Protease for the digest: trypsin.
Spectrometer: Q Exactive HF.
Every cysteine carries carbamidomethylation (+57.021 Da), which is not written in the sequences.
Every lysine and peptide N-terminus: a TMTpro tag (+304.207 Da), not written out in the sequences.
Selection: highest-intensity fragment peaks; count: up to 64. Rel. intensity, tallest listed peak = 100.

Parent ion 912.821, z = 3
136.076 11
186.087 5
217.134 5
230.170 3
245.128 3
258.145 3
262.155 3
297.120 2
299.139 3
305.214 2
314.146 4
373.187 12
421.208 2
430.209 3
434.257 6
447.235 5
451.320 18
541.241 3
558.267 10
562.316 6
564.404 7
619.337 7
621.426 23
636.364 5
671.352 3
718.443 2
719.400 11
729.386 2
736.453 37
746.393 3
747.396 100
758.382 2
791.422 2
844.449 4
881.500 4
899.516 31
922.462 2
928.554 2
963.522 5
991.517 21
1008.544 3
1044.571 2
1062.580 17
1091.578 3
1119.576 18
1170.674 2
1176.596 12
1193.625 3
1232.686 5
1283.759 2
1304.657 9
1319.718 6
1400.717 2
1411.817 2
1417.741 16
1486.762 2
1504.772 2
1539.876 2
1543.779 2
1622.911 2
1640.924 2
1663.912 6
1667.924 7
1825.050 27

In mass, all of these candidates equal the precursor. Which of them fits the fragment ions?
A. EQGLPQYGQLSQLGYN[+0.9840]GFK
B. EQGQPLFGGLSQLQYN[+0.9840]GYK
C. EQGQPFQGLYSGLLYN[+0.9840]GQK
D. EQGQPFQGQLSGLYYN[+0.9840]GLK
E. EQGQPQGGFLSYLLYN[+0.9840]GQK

Answer: D
Matching the b and y ions to the spectrum gives 4 for A, 6 for B, 9 for C, 19 for D and 6 for E.

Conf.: 0.99
Assigned peaks: 136.08 Y immonium; 186.09 QG internal; 217.13 PF-CO internal; 245.13 PF internal; 258.15 LSG internal; 305.21 cleaved tag; 314.15 QGQ internal; 373.19 QPF internal; 421.21 SGLY internal; 430.21 GQPF internal; 434.26 b1; 451.32 y1; 558.27 PFQGQ internal; 562.32 b2; 564.40 y2; 619.34 b3; 621.43 y3; 671.35 PFQGQL internal; 718.44 y4-H2O; 719.40 a4; 729.39 b4-H2O; 736.45 y4; 747.40 b4; 844.45 b5; 899.52 y5; 963.52 a6; 991.52 b6; 1062.58 y6; 1091.58 a7; 1119.58 b7; 1176.60 b8; 1232.69 y8; 1304.66 b9; 1319.72 y9; 1400.72 b10-NH3; 1417.74 b10; 1486.76 b11-H2O; 1504.77 b11; 1543.78 b12-H2O